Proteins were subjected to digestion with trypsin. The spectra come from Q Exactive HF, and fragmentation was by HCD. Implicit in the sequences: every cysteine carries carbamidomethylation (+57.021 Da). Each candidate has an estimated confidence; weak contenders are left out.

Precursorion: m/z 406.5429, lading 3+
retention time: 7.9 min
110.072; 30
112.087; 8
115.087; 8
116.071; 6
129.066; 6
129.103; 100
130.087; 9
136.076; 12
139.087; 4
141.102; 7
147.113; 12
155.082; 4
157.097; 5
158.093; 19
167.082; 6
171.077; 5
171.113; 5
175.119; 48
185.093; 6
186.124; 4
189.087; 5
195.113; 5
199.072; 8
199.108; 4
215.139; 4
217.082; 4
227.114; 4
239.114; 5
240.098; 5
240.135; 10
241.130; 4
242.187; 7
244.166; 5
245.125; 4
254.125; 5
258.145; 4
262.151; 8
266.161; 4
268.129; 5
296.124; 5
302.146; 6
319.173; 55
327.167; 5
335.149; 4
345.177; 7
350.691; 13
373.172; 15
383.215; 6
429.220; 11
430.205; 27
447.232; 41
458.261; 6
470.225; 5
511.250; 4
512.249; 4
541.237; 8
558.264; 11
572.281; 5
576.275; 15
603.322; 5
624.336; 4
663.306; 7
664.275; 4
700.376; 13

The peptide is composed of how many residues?
11 amino acid residues.

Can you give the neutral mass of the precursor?
The neutral mass is 1216.607 Da, from (m/z − 1.00728) × 3.

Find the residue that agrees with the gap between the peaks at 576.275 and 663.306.
Subtraction gives 87.031, which matches the residue mass of serine (S) (87.032).

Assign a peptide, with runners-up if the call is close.
1) IKESPSEQGSR: 0.95

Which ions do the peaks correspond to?
| m/z | ion |
|---|---|
| 112.087 | imm(R-NH3) |
| 158.093 | y1-NH3 |
| 175.119 | y1 |
| 242.187 | b2 |
| 245.125 | y2-NH3 |
| 262.151 | y2 |
| 302.146 | y3-NH3 |
| 319.173 | y3 |
| 327.167 | internal KES-H2O |
| 345.177 | internal KES |
| 429.220 | y4-H2O |
| 430.205 | y4-NH3 |
| 447.232 | y4 |
| 458.261 | b4 |
| 470.225 | b9-NH3++ |
| 558.264 | y5-H2O |
| 576.275 | y5 |
| 624.336 | b6-H2O |
| 663.306 | y6 |